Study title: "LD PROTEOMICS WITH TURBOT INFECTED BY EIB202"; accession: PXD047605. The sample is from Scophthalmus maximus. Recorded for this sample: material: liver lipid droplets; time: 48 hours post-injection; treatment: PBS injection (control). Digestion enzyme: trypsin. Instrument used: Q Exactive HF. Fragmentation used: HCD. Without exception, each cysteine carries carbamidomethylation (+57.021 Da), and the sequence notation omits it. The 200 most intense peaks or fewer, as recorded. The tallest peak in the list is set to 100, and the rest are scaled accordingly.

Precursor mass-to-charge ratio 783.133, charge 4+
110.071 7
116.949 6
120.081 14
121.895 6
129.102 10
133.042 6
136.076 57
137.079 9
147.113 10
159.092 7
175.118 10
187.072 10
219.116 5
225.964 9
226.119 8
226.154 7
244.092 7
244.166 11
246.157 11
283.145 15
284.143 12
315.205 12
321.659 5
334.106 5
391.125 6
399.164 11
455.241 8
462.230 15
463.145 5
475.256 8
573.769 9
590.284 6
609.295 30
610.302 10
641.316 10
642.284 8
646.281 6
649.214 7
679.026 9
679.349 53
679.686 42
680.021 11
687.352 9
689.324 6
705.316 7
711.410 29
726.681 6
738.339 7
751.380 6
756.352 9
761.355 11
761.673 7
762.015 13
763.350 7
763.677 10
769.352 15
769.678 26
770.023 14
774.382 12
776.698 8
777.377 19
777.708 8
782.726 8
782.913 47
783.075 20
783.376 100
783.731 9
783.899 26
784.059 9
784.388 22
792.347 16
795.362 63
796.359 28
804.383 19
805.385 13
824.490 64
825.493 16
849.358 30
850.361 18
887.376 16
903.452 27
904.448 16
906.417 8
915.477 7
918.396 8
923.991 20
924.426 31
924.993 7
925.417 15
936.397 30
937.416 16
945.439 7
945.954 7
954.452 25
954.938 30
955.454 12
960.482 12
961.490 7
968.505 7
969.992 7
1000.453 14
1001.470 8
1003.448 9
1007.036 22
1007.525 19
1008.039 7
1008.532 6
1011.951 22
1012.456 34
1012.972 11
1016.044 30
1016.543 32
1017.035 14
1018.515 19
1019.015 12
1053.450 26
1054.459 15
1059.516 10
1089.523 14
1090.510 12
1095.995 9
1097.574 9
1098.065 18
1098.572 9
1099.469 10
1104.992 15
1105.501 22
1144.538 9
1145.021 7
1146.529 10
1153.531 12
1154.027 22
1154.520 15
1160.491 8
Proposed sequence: KPSLVADLPWDGVRPQSPSYSGSDDSGSPK
Posterior probability: 0.99
Intensity explained: 35%
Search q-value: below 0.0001
Neutral mass: 3128.503 Da
Residues the ladder does not order: K1-P2, S3-D7, G12-S17, P18-S19, S26-S28
What each peak is: 824.490 b8, 136.076 imm Y, 1012.456 y20++ M+1, 1016.543 b19++ M+1, 936.397 y10, 1016.044 b19++, 849.358 y9, 711.410 b7, 954.452 y19++, 1007.036 b19-H2O++, 1105.501 y21++ M+1, 1011.951 y20++, 1154.027 y22++ M+1, 923.991 b17++, 1007.525 b19-NH3++, 850.361 y9 M+1, 792.347 y8, 825.493 b8 M+1, 769.352 y22+++, 1104.992 y21++, 1154.520 y22++ M+2, 1153.531 y22++, 244.166 y2, 129.102 y1-H2O, 147.113 y1, 1099.469 y11, 137.079 imm Y M+1, 1095.995 y21-H2O++, 1003.448 y20-NH3++, 1097.574 b20++, 1144.538 y22-H2O++, 475.256 y5, 642.284 y13++, 918.396 y10-H2O, 1145.021 y22-NH3++, 159.092 imm W, 705.316 y7, 945.439 y19-H2O++, 915.477 b17-NH3++, 226.154 b2, 590.284 y6
Further peaks fit a co-eluting peptide: AFVHWYVGEGM(+15.99)EEGEFSEAR, charge 3, m/z 782.67; its peaks: 175.118 y1, 219.116 b2, 246.157 y2, 455.241 b4, 804.383 b6, 903.452 b7, 960.482 b8, 1053.450 y9, 1089.523 b9